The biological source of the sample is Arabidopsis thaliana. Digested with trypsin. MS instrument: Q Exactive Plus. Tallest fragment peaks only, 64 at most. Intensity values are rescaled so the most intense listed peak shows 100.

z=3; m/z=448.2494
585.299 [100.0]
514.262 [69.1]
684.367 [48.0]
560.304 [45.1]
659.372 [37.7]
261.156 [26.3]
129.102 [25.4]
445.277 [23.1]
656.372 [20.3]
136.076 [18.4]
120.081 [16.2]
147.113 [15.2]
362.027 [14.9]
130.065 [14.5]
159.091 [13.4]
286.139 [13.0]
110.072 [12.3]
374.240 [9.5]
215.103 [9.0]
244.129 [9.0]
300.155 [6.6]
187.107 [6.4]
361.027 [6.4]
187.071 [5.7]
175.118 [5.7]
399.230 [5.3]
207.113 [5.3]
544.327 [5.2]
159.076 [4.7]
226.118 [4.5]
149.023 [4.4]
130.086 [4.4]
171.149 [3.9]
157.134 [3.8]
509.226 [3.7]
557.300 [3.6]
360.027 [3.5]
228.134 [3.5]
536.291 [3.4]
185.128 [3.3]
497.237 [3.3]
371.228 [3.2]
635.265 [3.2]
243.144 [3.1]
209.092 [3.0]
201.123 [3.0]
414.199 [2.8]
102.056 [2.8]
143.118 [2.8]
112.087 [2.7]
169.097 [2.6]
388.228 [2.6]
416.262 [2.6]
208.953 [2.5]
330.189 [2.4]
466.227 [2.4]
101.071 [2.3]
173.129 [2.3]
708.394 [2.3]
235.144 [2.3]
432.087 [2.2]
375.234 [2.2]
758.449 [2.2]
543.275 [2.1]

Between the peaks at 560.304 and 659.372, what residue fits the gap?
Spacing 99.068 -> valine (V), residue mass 99.068.

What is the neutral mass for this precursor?
1341.726 Da, obtained as 3 × (m/z − 1.00728).

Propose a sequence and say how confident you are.
RIEDAVVDALNK (confidence 99%)

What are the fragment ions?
[(102.056, "imm. E"), (112.087, "imm. R-NH3"), (129.102, "y1-H2O"), (130.086, "y1-NH3"), (147.113, "y1"), (157.134, "internal AL-CO"), (159.076, "internal DA-CO"), (185.128, "internal AL"), (187.071, "internal DA"), (187.107, "internal VD-CO"), (215.103, "internal VD"), (228.134, "internal LN"), (243.144, "y2-H2O"), (244.129, "y2-NH3"), (261.156, "y2"), (286.139, "internal DAV"), (300.155, "internal DAL"), (330.189, "y6²⁺"), (374.240, "y3"), (414.199, "internal DALN"), (445.277, "y4"), (497.237, "b4-NH3"), (514.262, "b4"), (543.275, "y5-NH3"), (560.304, "y5"), (585.299, "b5"), (656.372, "a6"), (659.372, "y6"), (684.367, "b6")]

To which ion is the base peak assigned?
The peak at m/z 585.299 is b5: the first 5 residues (RIEDA), charge 1+.

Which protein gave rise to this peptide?
3-isopropylmalate dehydrogenase 1, chloroplastic (IMDH1, Q9FMT1), residues 362 to 373 (other genes whose proteins hold it: 1).